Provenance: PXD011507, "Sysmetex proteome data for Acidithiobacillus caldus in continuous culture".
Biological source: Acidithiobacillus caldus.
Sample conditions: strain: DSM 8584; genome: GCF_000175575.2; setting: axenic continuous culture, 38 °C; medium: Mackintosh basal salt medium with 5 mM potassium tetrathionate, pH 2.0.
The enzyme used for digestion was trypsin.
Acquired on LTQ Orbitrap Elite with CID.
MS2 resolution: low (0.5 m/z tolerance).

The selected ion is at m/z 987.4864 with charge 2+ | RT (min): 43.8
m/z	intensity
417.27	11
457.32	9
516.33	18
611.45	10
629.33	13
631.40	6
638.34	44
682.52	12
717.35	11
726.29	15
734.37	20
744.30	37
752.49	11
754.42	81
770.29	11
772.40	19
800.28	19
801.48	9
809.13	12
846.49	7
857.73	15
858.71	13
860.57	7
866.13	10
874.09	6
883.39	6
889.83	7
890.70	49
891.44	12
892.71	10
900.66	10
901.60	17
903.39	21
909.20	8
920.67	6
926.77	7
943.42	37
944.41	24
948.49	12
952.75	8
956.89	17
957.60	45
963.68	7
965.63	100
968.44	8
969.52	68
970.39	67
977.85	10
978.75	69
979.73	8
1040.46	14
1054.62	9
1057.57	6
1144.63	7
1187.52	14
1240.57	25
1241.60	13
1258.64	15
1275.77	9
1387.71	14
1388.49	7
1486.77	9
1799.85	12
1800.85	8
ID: TAANLVEAFHGESMANRR
Confidence: near certain
Elemental formula: C82H132N28O27S
Calculated monoisotopic mass: 1972.9537 Da
Cleavages seen: 10 of 17
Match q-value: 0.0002
Species: Acidithiobacillus caldus
Measured neutral mass: 1972.958 Da
Fragment annotation:
417.27	11	n/a
457.32	9	n/a
516.33	18	y4
611.45	10	n/a
629.33	13	y5-H2O or y11-H2O^2+
631.40	6	n/a
638.34	44	y11^2+
682.52	12	b7-NH3
717.35	11	y6-NH3
726.29	15	n/a
734.37	20	y6
744.30	37	n/a
752.49	11	b8-H2O or y13^2+
754.42	81	n/a
770.29	11	b8
772.40	19	n/a
800.28	19	n/a
801.48	9	n/a
809.13	12	y14^2+
846.49	7	y7-NH3
857.73	15	n/a
858.71	13	n/a
860.57	7	n/a
866.13	10	y15^2+
874.09	6	n/a
883.39	6	n/a
889.83	7	n/a
890.70	49	n/a
891.44	12	n/a
892.71	10	n/a
900.66	10	n/a
901.60	17	y16^2+
903.39	21	y8-NH3
909.20	8	n/a
920.67	6	y8
926.77	7	n/a
943.42	37	n/a
944.41	24	n/a
948.49	12	n/a
952.75	8	n/a
956.89	17	n/a
957.60	45	n/a
963.68	7	n/a
965.63	100	n/a
968.44	8	n/a
969.52	68	n/a
970.39	67	n/a
977.85	10	n/a
978.75	69	precursor-H2O^2+
979.73	8	n/a
1040.46	14	y9-NH3
1054.62	9	b10
1057.57	6	y9
1144.63	7	n/a
1187.52	14	y10-NH3
1240.57	25	b12
1241.60	13	b12 isotope
1258.64	15	y11-NH3
1275.77	9	y11
1387.71	14	y12-NH3
1388.49	7	n/a
1486.77	9	y13-NH3
1799.85	12	b17
1800.85	8	b17 isotope